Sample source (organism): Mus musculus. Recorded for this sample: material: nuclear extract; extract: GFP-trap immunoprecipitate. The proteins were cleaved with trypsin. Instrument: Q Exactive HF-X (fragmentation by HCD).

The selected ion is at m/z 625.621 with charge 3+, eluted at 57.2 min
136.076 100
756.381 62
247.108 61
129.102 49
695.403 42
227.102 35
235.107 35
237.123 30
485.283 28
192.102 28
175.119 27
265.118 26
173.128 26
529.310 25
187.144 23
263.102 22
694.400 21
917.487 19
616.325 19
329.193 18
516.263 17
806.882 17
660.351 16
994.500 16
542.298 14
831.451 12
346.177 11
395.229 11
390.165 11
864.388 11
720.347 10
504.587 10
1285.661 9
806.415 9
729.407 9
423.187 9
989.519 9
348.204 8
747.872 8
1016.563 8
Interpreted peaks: 175.12 (y1 +R), 529.31 (y5), 660.35 (y6 +M), 806.88 (y14²⁺), 864.39 (y15²⁺ +D), 263.10 (b2 +FD), 235.11 (a2), 136.08 (imm Y)
Candidates:
1. FDSSDRSAWYMGPVTR: 0.90
Mods: none
Precursor neutral mass: 1873.841 Da
Residues whose order the peaks leave open: S3-Y10, G12-T15
Probably co-isolated: AYVSTLMGVPGR, 2+, precursor 625.83. Ions: 329.19 (y3), 485.28 (y5), 616.33 (y6), 729.41 (y7), 917.49 (y9), 1016.56 (y10)